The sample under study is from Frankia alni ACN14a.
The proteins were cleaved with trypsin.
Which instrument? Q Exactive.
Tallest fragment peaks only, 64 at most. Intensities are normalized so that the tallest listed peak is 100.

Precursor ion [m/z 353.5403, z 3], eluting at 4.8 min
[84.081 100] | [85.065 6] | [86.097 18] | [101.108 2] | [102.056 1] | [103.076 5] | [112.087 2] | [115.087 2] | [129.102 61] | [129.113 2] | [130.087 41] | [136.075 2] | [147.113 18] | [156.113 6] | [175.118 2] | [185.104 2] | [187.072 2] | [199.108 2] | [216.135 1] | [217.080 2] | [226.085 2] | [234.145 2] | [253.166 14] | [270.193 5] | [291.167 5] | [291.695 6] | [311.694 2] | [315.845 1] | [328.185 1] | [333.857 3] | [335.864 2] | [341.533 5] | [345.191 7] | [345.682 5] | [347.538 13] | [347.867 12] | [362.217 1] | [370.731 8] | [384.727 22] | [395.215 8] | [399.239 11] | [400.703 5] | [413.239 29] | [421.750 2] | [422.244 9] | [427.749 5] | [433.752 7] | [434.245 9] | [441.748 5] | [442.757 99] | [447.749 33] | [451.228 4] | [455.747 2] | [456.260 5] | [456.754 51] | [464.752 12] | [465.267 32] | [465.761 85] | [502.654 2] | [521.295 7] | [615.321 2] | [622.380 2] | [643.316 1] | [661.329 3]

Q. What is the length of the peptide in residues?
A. 10 amino acid residues.

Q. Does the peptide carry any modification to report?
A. None.

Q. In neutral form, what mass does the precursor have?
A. The neutral mass is 1057.599 Da, from (m/z − 1.00728) × 3.

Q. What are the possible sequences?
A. IRVGRGEGSK (prob. 0.99)

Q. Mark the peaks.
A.
immonium K-NH3 84.081
y1-H2O 129.102
b9²⁺ 456.754
y1-NH3 130.087
b9-H2O²⁺ 447.749
b8²⁺ 413.239
b7²⁺ 384.727
immonium L/I 86.097
y1 147.113
b2-NH3 253.166
precursor-H2O³⁺ 347.538
precursor-NH3³⁺ 347.867
y9-NH3²⁺ 464.752
y8²⁺ 395.215
b5²⁺ 291.695
y3 291.167
y7²⁺ 345.682
b2 270.193
y6-H2O 615.321
immonium R 129.113
b6-NH3 622.380
immonium R-NH3 112.087
y2 234.145
immonium K 101.108
b6-NH3²⁺ 311.694
y2-H2O 216.135
immonium E 102.056
y9³⁺ 315.845